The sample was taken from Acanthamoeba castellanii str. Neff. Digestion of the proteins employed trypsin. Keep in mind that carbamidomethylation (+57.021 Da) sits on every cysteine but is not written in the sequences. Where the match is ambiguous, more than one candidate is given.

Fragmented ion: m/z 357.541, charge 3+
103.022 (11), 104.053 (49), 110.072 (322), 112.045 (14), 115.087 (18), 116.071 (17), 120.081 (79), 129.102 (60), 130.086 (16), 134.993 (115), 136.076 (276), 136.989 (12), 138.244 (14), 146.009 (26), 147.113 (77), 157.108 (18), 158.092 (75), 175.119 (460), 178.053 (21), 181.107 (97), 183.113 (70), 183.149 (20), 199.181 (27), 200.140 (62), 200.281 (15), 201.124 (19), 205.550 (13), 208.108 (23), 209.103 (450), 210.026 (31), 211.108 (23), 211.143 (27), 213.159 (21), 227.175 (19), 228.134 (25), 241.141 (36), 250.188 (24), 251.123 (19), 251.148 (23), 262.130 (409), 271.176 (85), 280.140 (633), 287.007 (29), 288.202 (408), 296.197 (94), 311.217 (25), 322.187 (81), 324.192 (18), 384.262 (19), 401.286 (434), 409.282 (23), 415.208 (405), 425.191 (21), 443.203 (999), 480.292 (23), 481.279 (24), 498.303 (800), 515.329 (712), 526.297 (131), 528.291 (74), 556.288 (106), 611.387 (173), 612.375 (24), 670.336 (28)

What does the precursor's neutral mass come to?
1069.601 Da = 3 × (m/z − 1.00728).

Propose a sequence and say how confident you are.
HAAYLNLLR
How sure: near certain, 99%

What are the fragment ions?
* 110.07 = immonium H
* 136.08 = immonium Y
* 157.11 = y1-H2O
* 158.09 = y1-NH3
* 175.12 = y1
* 181.11 = a2
* 199.18 = internal LL-CO
* 200.14 = internal LN-CO
* 209.10 = b2
* 227.18 = internal LL
* 228.13 = internal LN
* 262.13 = b3-H2O
* 271.18 = y2-NH3
* 280.14 = b3
* 288.20 = y2
* 384.26 = y3-NH3
* 401.29 = y3
* 415.21 = a4
* 425.19 = b4-H2O
* 443.20 = b4
* 498.30 = y4-NH3
* 515.33 = y4
* 528.29 = a5
* 556.29 = b5
* 611.39 = y5-NH3
* 670.34 = b6

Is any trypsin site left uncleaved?
None present.